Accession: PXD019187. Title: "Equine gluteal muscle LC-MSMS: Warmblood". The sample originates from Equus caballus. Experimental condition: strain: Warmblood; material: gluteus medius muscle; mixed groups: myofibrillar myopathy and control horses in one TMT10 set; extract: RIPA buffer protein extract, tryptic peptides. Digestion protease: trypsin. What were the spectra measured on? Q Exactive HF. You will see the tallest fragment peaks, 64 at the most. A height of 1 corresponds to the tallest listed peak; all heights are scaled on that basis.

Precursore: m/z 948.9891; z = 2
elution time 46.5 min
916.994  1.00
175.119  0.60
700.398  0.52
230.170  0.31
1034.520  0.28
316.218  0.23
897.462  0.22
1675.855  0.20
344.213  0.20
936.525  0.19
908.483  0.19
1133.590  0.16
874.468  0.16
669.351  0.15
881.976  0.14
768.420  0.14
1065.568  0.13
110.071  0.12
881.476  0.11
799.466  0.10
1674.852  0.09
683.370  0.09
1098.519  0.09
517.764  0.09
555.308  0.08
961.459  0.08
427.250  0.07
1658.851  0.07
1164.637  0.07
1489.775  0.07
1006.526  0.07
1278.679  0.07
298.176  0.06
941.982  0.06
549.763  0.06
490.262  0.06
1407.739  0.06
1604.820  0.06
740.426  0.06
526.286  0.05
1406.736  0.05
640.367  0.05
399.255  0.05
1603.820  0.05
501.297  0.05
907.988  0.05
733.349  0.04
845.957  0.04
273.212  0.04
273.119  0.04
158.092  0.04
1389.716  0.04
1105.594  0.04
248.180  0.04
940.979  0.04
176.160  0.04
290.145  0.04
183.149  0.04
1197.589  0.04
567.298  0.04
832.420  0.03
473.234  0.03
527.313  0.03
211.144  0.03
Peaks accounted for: 175.12 = y1 +R, 290.15 = y2 +D, 490.26 = y4 +SL, 700.40 = y6 +PL, 799.47 = y7 +V, 936.53 = y8 +H, 1065.57 = y9 +E, 1164.64 = y10 +V, 1278.68 = y11 +N, 1406.74 = y12 +Q, 344.21 = b1 +[TMT6plex]-N, 733.35 = b4 +M[Oxidation]QN, 832.42 = b5 +V, 961.46 = b6 +E, 1098.52 = b7 +H, 549.76 = b7++, 1197.59 = b8 +V, 158.09 = y1-NH3, 273.12 = y2-NH3, 683.37 = y6-NH3, 1489.78 = y13-CH4SO, 427.25 = b2-CH4SO, 473.23 = b2-H2O, 555.31 = b3-CH4SO, 669.35 = b4-CH4SO, 768.42 = b5-CH4SO, 897.46 = b6-CH4SO, 1034.52 = b7-CH4SO, 1133.59 = b8-CH4SO, 1389.72 = b10-H2O, 316.22 = a1, 916.99 = p-CH4SO++, 298.18 = internal-PLS, 526.29 = internal-PLSLD, 110.07 = Imm-H, 230.17 = whole tag, 1407.74 = y12 isotope
Sequences that fit:
- [TMT6plex]-NM[Oxidation]QNVEHVPLSLDR | 99%
Modifications: a TMT 6/10/11-plex tag on the N-terminus and oxidation on M2 | Chemical formula: C77[13C]4H134N23[15N]O26S | Error: -4.7 ppm | Share of listed intensity explained: 74% | Residues the ladder does not order: P9-L10, S11-L12